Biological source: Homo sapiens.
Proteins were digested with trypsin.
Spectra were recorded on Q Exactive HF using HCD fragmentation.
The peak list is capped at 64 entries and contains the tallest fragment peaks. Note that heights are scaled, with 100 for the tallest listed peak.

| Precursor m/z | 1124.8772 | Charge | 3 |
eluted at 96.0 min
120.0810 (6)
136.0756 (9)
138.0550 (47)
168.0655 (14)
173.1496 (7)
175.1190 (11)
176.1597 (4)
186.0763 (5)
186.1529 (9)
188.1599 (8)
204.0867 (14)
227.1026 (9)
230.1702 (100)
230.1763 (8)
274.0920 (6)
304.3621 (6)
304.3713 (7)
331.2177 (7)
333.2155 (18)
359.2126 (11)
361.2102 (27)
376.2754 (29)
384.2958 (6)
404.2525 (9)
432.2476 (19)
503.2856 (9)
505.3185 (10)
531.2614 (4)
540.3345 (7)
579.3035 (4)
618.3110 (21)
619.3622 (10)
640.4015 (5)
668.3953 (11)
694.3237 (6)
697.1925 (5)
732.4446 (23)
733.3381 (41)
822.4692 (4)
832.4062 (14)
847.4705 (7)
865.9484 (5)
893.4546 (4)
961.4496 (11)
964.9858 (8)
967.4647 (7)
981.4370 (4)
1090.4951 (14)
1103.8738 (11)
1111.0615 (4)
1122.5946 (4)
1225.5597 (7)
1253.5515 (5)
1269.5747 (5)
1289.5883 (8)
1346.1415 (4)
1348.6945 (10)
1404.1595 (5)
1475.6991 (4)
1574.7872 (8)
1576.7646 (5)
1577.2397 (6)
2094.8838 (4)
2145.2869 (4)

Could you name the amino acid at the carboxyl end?
It is lysine (K).

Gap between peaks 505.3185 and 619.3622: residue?
Here the gap is 114.0437, a match for asparagine (N) with its residue mass of 114.0429.

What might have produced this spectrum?
1. (tmt)-MAADDVEEYM(ox)IERPEPEFQDLNEK(tmt) - 0.99

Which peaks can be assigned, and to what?
  376.2754 y1
  505.3185 y2
  619.3622 y3
  732.4446 y4
  847.4705 y5
  1122.5946 y7
  1348.6945 y9
  1574.7872 y11
  865.9484 y12++
  361.2102 b1
  432.2476 b2
  503.2856 b3
  618.3110 b4
  733.3381 b5
  832.4062 b6
  961.4496 b7
  1090.4951 b8
  1253.5515 b9
  333.2155 a1
  404.2525 a2
  1225.5597 a9
  227.1026 int. PE
  120.0810 immonium F
  136.0756 immonium Y
  230.1702 whole tag

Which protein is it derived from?
Programmed cell death protein 10 (PDCD10, Q9BUL8), residues 83 to 106.

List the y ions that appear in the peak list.
y1, y2, y3, y4, y5, y7, y9, y11 and y12.

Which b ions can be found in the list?
b1, b2, b3, b4, b5, b6, b7, b8 and b9.